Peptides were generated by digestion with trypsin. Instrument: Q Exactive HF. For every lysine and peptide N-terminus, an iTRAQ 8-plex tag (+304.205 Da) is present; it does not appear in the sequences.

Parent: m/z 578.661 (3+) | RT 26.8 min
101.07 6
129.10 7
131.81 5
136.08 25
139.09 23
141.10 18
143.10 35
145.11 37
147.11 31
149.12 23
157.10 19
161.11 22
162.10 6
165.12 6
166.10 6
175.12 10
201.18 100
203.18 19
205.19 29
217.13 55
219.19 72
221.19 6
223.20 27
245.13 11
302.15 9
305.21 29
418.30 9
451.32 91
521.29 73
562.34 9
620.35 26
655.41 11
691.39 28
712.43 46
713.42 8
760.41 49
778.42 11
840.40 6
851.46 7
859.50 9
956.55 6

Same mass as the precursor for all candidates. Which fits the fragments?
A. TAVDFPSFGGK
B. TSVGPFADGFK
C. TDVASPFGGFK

It is C, TDVASPFGGFK.

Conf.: high, 99%
Peak labels:
m/z 451.32: y1+
m/z 655.41: y3+
m/z 712.43: y4+
m/z 859.50: y5+
m/z 956.55: y6+
m/z 521.29: b2+
m/z 620.35: b3+
m/z 691.39: b4+
m/z 778.42: b5+
m/z 760.41: b5-H2O+
m/z 302.15: internal PFG
m/z 305.21: intact tag